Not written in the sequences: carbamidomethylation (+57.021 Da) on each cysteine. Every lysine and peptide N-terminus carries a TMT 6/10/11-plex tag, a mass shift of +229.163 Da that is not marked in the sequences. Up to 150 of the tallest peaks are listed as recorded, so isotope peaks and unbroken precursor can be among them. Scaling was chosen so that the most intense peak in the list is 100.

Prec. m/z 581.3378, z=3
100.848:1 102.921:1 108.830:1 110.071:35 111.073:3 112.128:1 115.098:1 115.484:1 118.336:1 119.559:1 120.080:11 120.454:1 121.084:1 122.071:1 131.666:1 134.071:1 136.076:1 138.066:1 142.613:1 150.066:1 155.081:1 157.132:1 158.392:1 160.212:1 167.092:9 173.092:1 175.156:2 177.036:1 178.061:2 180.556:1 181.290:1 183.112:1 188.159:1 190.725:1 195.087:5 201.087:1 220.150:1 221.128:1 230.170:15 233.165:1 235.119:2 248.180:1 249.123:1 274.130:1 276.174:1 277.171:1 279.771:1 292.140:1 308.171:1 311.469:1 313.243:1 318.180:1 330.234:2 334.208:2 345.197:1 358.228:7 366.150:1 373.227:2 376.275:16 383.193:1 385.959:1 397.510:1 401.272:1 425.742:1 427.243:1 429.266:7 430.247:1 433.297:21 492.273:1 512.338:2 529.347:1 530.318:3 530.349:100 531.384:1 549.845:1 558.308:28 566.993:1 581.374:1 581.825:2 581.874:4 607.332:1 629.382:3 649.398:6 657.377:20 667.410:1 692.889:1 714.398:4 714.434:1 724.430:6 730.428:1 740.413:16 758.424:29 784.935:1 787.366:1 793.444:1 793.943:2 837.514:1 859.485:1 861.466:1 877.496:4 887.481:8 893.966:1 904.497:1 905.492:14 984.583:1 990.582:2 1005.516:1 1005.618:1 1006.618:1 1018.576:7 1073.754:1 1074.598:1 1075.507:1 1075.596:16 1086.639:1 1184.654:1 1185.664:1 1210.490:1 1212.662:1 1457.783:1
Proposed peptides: {"QAEVTFLGHPGK": 0.99}
PTMs: only the fixed ones | Elemental formula: C74[13C]8H130N18[15N]2O21 | Bond coverage: 11 of 11 | From protein: Nidogen-1 (Nid1, P10493) | Position in protein: 517-528 | Taxon: Mus musculus | Observed mass: 1740.992 Da | Residues the ladder does not order: none
Explained peaks: 110.071 -> imm(H) | 111.073 -> imm(H) iso1 | 120.080 -> imm(F) | 121.084 -> imm(F) iso1 | 155.081 -> internal-PG | 167.092 -> internal-GH-CO | 173.092 -> internal-AE-CO | 195.087 -> internal-GH | 201.087 -> internal-AE | 221.128 -> internal-TF-CO | 230.170 -> whole tag | 235.119 -> internal-HP | 249.123 -> internal-TF | 292.140 -> internal-GHP | 308.171 -> internal-LGH | 318.180 -> internal-FLG | 330.234 -> a1 | 334.208 -> y4^2+ | 358.228 -> b1 | 376.275 -> y1 | 401.272 -> a2 | 429.266 -> b2 | 433.297 -> y2 | 512.338 -> y3-H2O | 530.318 -> a3 | 530.349 -> y3 | 558.308 -> b3 | 629.382 -> a4 | 649.398 -> y4-H2O | 657.377 -> b4 | 667.410 -> y4 | 692.889 -> y11^2+ | 724.430 -> y5 | 730.428 -> a5 | 740.413 -> b5-H2O | 758.424 -> b5 | 837.514 -> y6 | 877.496 -> a6 | 887.481 -> b6-H2O | 905.492 -> b6 | 984.583 -> y7 | 990.582 -> a7 | 1018.576 -> b7 | 1075.596 -> b8 | 1184.654 -> a9 | 1185.664 -> a9 iso1 | 1212.662 -> b9

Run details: Sample organism: Mus musculus. Conditions of this sample: strain: C57BL/6J; genotype: wild type. Protein digestion was performed with trypsin. Acquisition was done on Orbitrap Fusion Lumos.